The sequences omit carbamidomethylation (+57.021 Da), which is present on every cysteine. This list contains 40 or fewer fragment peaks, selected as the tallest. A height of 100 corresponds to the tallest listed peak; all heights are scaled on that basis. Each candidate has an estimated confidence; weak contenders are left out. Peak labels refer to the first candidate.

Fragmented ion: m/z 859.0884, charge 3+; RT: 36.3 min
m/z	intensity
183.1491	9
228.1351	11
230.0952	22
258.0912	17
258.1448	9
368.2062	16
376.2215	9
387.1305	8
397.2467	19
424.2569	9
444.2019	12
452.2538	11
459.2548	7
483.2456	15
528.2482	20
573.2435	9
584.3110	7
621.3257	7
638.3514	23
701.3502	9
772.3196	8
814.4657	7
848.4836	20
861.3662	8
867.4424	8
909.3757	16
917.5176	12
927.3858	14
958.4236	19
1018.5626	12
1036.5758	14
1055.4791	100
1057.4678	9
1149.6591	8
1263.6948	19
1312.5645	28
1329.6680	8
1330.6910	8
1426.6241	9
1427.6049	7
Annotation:
m/z 444.2019: y3 +CHK
m/z 573.2435: y4 +E
m/z 701.3502: y5 +K
m/z 861.3662: y6 +C
m/z 958.4236: y7 +P
m/z 1055.4791: y8 +P
m/z 528.2482: y8²⁺
m/z 1312.5645: y10 +PC
m/z 1426.6241: y11 +N
m/z 397.2467: b3 +(+26)-KLE
m/z 638.3514: b6 +PSG
m/z 368.2062: b7²⁺ +P
m/z 848.4836: b8 +I
m/z 1036.5758: b10 +ST
m/z 1149.6591: b11 +I
m/z 1263.6948: b12 +N
m/z 621.3257: b6-NH3
m/z 917.5176: b9-H2O
m/z 459.2548: b9-H2O²⁺
m/z 1018.5626: b10-H2O
m/z 228.1351: IN internal
m/z 230.0952: PC-CO internal
m/z 258.0912: PC internal
m/z 258.1448: KE internal
m/z 452.2538: PSGPI internal
Sequence: (+26)-KLEPSGPISTINPCPPCKECHK (confidence 0.90)
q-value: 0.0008

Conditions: The digestion used trypsin. Recorded with HCD fragmentation (instrument: Q Exactive).